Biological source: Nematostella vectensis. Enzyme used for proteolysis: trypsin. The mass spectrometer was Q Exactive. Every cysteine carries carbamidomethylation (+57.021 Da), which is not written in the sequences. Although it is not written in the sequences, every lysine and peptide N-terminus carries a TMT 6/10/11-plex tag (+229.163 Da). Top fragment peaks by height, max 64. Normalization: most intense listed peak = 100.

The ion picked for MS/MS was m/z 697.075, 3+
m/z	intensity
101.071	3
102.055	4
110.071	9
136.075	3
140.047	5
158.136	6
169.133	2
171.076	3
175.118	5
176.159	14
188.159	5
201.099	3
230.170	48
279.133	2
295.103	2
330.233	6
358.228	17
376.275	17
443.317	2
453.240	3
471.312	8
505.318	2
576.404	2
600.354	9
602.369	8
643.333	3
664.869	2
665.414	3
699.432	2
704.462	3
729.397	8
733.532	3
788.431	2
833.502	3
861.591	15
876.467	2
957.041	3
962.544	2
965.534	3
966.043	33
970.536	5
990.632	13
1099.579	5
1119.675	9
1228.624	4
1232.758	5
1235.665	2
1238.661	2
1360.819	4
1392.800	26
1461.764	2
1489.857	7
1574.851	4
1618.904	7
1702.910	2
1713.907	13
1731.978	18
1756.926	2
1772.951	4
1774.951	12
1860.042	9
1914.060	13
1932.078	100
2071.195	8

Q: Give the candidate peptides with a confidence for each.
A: QLEEQIEEQKK
Match probability: 99%

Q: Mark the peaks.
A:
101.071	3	immonium Q
102.055	4	immonium E
110.071	9	?
136.075	3	?
140.047	5	?
158.136	6	?
169.133	2	?
171.076	3	?
175.118	5	?
176.159	14	?
188.159	5	?
201.099	3	?
230.170	48	tag ion
279.133	2	?
295.103	2	?
330.233	6	a1
358.228	17	b1
376.275	17	y1
443.317	2	a2
453.240	3	?
471.312	8	b2
505.318	2	?
576.404	2	?
600.354	9	b3
602.369	8	?
643.333	3	?
664.869	2	?
665.414	3	?
699.432	2	?
704.462	3	?
729.397	8	b4
733.532	3	y2
788.431	2	?
833.502	3	?
861.591	15	y3
876.467	2	?
957.041	3	?
962.544	2	?
965.534	3	?
966.043	33	?
970.536	5	b6
990.632	13	y4
1099.579	5	b7
1119.675	9	y5
1228.624	4	b8
1232.758	5	y6
1235.665	2	?
1238.661	2	?
1360.819	4	y7
1392.800	26	?
1461.764	2	?
1489.857	7	y8
1574.851	4	?
1618.904	7	y9
1702.910	2	?
1713.907	13	?
1731.978	18	y10
1756.926	2	?
1772.951	4	?
1774.951	12	?
1860.042	9	?
1914.060	13	?
1932.078	100	?
2071.195	8	?

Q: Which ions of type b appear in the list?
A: b1, b2, b3, b4, b6, b7 and b8.

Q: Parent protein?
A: Calponin-homology (CH) domain-containing protein (NEMVEDRAFT_v1g211305, A7SF38), residues 1598 to 1608; number of other genes with the same peptide: 1.

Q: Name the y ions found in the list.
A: y1, y2, y3, y4, y5, y6, y7, y8, y9 and y10.